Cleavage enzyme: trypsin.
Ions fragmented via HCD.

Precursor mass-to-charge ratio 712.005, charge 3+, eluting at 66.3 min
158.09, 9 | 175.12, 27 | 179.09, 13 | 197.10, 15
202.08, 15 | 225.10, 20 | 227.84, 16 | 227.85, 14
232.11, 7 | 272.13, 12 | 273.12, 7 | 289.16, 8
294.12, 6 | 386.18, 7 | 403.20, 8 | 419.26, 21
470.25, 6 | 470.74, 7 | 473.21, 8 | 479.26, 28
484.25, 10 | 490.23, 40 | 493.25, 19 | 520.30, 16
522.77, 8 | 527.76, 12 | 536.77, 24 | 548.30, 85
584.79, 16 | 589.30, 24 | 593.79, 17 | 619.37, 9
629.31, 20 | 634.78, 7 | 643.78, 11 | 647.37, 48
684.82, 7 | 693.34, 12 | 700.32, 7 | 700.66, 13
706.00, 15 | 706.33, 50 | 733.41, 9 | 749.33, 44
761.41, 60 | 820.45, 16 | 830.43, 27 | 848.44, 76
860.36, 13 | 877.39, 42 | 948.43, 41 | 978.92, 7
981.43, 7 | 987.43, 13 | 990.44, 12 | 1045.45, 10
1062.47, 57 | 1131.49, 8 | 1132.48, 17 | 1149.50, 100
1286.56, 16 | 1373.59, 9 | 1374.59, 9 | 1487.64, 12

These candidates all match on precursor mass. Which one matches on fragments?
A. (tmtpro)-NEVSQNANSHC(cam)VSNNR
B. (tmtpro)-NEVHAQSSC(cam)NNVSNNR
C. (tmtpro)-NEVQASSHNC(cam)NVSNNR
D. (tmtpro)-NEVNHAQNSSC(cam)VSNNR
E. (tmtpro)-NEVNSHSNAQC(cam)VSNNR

E, sequence (tmtpro)-NEVNSHSNAQC(cam)VSNNR. Match counts for b and y ions: 11 for A, 9 for B, 9 for C, 13 for D and 24 for E.

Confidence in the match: 0.99
Ion assignments: [(158.09, "y1-NH3"), (175.12, "y1"), (197.10, "SH-CO internal"), (202.08, "NS internal"), (225.10, "SH internal"), (272.13, "y2-NH3"), (273.12, "SNA internal"), (289.16, "y2"), (386.18, "y3-NH3"), (403.20, "y3"), (419.26, "b1"), (473.21, "y4-NH3"), (484.25, "b6-H2O^2"), (490.23, "y4"), (493.25, "b6^2"), (520.30, "a2"), (527.76, "b7-H2O^2"), (536.77, "b7^2"), (548.30, "b2"), (584.79, "b8-H2O^2"), (589.30, "y5"), (593.79, "b8^2"), (619.37, "a3"), (629.31, "b9^2"), (634.78, "y11-H2O^2"), (643.78, "y11^2"), (647.37, "b3"), (684.82, "b10-NH3^2"), (693.34, "b10^2"), (706.00, "p-H2O^3"), (706.33, "p-NH3^3"), (733.41, "a4"), (749.33, "y6"), (761.41, "b4"), (820.45, "a5"), (830.43, "b5-H2O"), (848.44, "b5"), (860.36, "y7-NH3"), (877.39, "y7"), (948.43, "y8"), (1045.45, "y9-NH3"), (1062.47, "y9"), (1131.49, "y10-H2O"), (1132.48, "y10-NH3"), (1149.50, "y10"), (1286.56, "y11"), (1373.59, "y12"), (1374.59, "y12 iso1"), (1487.64, "y13")]